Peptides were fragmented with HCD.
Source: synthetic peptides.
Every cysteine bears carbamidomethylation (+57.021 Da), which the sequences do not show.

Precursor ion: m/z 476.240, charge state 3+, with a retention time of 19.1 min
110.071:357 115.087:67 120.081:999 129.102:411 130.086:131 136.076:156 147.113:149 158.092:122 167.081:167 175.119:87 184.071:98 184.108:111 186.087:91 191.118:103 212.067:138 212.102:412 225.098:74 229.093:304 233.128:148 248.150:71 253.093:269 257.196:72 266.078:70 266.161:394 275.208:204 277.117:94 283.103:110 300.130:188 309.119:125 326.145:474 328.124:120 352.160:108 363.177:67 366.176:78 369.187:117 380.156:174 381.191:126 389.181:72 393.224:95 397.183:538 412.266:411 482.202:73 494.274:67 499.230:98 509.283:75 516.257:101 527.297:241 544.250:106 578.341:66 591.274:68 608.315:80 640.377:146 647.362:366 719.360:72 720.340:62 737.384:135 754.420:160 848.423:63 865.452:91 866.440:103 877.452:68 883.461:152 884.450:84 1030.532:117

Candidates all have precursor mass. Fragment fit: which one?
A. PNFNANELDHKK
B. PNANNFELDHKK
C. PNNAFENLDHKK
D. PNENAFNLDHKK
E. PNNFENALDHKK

The peptide is PNNAFENLDHKK (C).

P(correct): 99%
Marked peaks: immonium F (120.081), b4 (397.183), b3 (326.145), b2 (212.102), y1-H2O (129.102), y3 (412.266), int HK (266.161), immonium H (110.071), int NN (229.093), int DH (253.093), y4 (527.297), y2 (275.208), int NNA (300.130), b4-NH3 (380.156), y6 (754.420), y7 (883.461), y1 (147.113), y5 (640.377), y1-NH3 (130.086), int DHK (381.191), b3-NH3 (309.119), int NA-CO (158.092), y8 (1030.532), a4 (369.187), a2 (184.108), b5 (544.250), y7-NH3 (866.440), a5 (516.257), int FE (277.117), int NA (186.087), y7-H2O (865.452), y10^2+ (608.315), int LDH (366.176), y4-H2O (509.283), int DH-CO (225.098), y2-H2O (257.196), int LDHK (494.274)